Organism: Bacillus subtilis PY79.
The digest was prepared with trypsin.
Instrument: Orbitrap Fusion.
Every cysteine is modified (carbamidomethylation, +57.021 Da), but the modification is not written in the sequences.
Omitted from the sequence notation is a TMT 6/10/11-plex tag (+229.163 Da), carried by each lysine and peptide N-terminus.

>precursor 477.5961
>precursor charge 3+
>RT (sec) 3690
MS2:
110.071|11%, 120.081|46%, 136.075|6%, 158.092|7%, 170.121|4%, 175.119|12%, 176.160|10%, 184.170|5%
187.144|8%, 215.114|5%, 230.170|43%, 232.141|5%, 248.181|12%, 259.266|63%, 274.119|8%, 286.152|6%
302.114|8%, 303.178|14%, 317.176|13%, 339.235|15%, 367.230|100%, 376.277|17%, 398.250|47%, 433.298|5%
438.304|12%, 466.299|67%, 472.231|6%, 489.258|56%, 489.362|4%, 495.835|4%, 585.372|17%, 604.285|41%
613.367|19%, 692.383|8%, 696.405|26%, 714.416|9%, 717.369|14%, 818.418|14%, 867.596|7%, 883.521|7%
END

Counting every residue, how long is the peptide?
The peptide is 10 residues long.

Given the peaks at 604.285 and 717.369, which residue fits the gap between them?
Taking the difference yields 113.084, in agreement with leucine or isoleucine (L/I), residue mass 113.084.

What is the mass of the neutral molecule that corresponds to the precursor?
1429.766 Da, calculated as (m/z − 1.00728) × 3.

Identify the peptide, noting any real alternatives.
1. HVFTIDWAGR 99%

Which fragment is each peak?
m/z 110.071: immonium H
m/z 120.081: immonium F
m/z 158.092: y1-17
m/z 175.119: y1
m/z 215.114: y2-17
m/z 230.170: cleaved tag
m/z 232.141: y2
m/z 274.119: int DW-28
m/z 286.152: y3-17
m/z 302.114: int DW
m/z 303.178: y3
m/z 339.235: a1
m/z 367.230: b1
m/z 438.304: a2
m/z 466.299: b2
m/z 472.231: y4-17
m/z 489.258: y4
m/z 585.372: a3
m/z 604.285: y5
m/z 613.367: b3
m/z 696.405: b4-18
m/z 714.416: b4
m/z 717.369: y6
m/z 818.418: y7

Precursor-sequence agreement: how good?
Theoretical m/z = 477.5963, thus error = -0.3 ppm.

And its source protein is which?
Polyribonucleotide nucleotidyltransferase (pnp, P50849), residues 6 to 15.

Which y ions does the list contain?
y1, y2, y3, y4, y5, y6 and y7.